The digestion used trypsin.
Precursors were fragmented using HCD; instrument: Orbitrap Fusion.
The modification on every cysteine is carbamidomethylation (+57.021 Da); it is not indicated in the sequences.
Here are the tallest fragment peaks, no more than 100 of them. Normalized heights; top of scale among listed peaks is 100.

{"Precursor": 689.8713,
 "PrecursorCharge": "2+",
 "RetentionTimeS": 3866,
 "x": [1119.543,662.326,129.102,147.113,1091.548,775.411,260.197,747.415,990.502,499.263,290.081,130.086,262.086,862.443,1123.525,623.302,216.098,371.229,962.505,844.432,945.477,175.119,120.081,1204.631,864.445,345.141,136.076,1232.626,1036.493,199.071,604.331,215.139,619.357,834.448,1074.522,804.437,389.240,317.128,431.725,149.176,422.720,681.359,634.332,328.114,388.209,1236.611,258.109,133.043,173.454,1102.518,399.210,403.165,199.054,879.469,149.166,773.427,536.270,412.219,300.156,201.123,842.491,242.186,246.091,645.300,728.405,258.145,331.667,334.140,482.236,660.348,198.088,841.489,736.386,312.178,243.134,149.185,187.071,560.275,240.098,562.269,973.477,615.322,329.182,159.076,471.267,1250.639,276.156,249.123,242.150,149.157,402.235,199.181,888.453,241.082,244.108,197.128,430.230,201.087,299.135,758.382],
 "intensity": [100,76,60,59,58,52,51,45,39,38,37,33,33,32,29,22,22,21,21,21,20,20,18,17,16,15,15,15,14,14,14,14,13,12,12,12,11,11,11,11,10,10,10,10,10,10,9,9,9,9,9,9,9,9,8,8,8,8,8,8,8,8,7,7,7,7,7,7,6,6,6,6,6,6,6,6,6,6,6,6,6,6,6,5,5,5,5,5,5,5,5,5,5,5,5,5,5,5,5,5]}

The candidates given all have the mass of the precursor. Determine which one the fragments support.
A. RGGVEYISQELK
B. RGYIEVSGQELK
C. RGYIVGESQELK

Choose A, RGGVEYISQELK. For the b and y ions, the match counts are 15 for A, 9 for B and 12 for C.

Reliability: secure, 99%
Labelled peaks:
ion	m/z
y1-H2O+	129.102
y1-NH3+	130.086
imm(Y)	136.076
y1+	147.113
int(SQ-H2O)	198.088
int(IS)	201.123
int(EL-CO)	215.139
int(SQ)	216.098
int(QE-H2O)	240.098
y2-H2O+	242.186
int(EL)	243.134
int(QE)	258.109
y2+	260.197
int(ISQ)	329.182
b6++	331.667
int(SQE)	345.141
y3-H2O+	371.229
b7++	388.209
y3+	389.240
b8-H2O++	422.720
b8++	431.725
a5+	471.267
b5-NH3+	482.236
b5+	499.263
b10++	560.275
y5+	604.331
a6+	634.332
b6-NH3+	645.300
b6+	662.326
parent-NH3++	681.359
a7+	747.415
b7-NH3+	758.382
b7+	775.411
a8+	834.448
b8-H2O+	844.432
b8+	862.443
a9+	962.505
b9-NH3+	973.477
b9+	990.502
a10+	1091.548
b10-NH3+	1102.518
b10+	1119.543
y11-H2O+	1204.631
b11+	1232.626